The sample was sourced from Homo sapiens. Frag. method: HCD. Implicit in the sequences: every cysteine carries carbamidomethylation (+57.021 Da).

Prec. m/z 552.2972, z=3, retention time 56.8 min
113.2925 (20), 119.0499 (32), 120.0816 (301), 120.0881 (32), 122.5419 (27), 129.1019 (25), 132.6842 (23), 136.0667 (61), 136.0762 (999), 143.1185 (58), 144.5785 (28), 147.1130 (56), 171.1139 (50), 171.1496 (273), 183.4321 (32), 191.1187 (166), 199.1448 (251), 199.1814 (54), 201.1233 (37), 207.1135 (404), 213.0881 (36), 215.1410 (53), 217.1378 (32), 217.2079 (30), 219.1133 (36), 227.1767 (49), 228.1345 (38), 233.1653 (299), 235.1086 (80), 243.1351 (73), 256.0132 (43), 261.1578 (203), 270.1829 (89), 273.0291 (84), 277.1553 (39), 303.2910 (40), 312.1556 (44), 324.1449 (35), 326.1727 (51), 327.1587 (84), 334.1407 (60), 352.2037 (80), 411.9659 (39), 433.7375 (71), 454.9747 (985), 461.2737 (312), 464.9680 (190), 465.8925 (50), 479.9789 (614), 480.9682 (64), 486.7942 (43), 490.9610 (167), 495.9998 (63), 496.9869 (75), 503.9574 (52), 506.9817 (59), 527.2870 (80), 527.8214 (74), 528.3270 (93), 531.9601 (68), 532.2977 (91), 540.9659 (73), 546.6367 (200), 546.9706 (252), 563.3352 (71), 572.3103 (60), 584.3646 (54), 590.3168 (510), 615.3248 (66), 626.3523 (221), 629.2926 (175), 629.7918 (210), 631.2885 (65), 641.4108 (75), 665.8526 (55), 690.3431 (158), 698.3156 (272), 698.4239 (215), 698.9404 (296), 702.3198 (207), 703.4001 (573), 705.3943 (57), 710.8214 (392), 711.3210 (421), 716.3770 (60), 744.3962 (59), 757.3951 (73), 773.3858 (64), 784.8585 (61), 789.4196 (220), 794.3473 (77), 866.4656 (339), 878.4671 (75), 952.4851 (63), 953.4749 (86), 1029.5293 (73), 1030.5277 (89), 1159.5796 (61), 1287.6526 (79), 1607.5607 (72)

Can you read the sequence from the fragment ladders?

For precursor m/z 552.2972 and charge 3+: neutral mass 1653.870 Da.

Reading the y ions from the C-terminus, with water plus a proton (19.018) as the start:
y1 147.1130: +128.0952 = K
y2 261.1578: +114.0448 = N
y4 461.2737: +200.1159 = possibly L/I + S, or T + V (order not shown)
y5 590.3168: +129.0431 = E
y6 703.4001: +113.0833 = L/I
y7 866.4656: +163.0655 = Y
y8 1029.5293: +163.0637 = Y
MH+ - last y ion: 625.35 = a gap of unknown composition

b series, N-terminal end first, starting from the mass of a proton (1.007):
b2 199.1448: +198.1375 = a gap consistent with V + V
b3 270.1829: +71.0381 = A
b(n) 626.3523: +356.1694 = a gap of unknown composition
b(n) 789.4196: +163.0673 = Y
b(n) 952.4851: +163.0655 = Y

So far the sequence reads (198.1375 Da)A(356.1694 Da)YYLE(200.1159 Da)NK, with masses in place of the unread parts. Read L as L or I.

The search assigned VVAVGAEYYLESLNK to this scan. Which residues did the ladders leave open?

198.1375: VV, 198.137 by calculation
356.1694: VGAE, 356.170 by calculation
200.1159: SL, 200.116 by calculation
The peptide's calculated mass is 1653.861 Da.

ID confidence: 99%
Ions assigned: 129.1019 = y1-H2O | 136.0762 = Imm-Y | 147.1130 = y1 | 171.1496 = a2 | 199.1448 = b2 | 228.1345 = int AVG | 261.1578 = y2 | 270.1829 = b3 | 352.2037 = y6 2+ | 433.7375 = y7 2+ | 461.2737 = y4 | 572.3103 = y5-H2O | 590.3168 = y5 | 626.3523 = b7 | 703.4001 = y6 | 789.4196 = b8 | 866.4656 = y7 | 952.4851 = b9 | 1029.5293 = y8 | 1030.5277 = y8 isotope